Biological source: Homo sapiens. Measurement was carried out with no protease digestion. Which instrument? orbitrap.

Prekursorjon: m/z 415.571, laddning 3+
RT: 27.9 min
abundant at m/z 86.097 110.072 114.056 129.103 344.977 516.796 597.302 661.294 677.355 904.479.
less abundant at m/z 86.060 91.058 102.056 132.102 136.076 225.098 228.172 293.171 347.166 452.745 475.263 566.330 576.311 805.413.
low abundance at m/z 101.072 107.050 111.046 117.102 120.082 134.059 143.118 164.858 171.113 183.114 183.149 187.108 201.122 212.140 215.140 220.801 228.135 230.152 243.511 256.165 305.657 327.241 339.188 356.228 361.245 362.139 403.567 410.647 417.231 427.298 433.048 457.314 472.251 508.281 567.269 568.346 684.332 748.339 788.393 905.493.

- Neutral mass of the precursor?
  Neutral mass = 3 × (m/z − 1.00728) = 1243.691 Da.

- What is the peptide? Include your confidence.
  [Acetyl]-AVKVQTTKRGD
How sure: 0.99
Not ruled out: none

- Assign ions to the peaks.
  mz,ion
677.355,y6
516.796,y9 2+
114.056,b1
904.479,y8
805.413,y7
576.311,y5
475.263,y4
566.330,y10 2+
452.745,y8 2+
86.060,a1
347.166,y3
101.072,Q immonium
568.346,b5
788.393,y7-NH3
171.113,b3 2+
356.228,int(KVQ)
508.281,y9-NH3 2+
339.188,y6 2+
327.241,int(VKV)